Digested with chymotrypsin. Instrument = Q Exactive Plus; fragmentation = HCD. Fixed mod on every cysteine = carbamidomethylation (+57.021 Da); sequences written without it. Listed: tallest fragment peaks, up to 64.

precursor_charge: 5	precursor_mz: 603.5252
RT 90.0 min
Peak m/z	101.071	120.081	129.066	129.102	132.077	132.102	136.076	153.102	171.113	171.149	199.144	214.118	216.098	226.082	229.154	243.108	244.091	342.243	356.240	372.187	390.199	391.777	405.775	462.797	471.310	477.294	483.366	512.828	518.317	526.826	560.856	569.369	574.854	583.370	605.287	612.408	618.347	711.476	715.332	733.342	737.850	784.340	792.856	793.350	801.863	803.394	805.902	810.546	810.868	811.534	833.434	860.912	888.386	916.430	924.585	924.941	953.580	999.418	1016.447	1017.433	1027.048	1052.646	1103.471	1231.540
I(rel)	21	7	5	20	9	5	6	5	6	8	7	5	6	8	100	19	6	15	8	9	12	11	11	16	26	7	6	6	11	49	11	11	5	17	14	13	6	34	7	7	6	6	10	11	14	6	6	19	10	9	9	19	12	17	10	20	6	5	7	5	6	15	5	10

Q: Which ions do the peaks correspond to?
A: 101.071 (imm(Q)), 129.102 (b2++), 132.102 (y1), 171.149 (int(VV-CO)), 199.144 (int(VV)), 214.118 (int(VN)), 216.098 (int(QS)), 229.154 (y2), 243.108 (int(NQ)), 244.091 (int(QD)), 356.240 (b6++), 390.199 (int(KSSS)), 405.775 (b7++), 462.797 (b8++), 483.366 (b4), 518.317 (b9-NH3++), 526.826 (b9++), 574.854 (b10-NH3++), 583.370 (b10++), 612.408 (b5), 618.347 (y6), 711.476 (b6), 803.394 (y14++), 810.546 (b7), 833.434 (y8), 860.912 (y15++), 916.430 (y16-NH3++), 924.585 (b8), 924.941 (y16++), 1052.646 (b9)

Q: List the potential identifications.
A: KKILEVVNQIQDEERMVQSQKSSSPL (almost certain)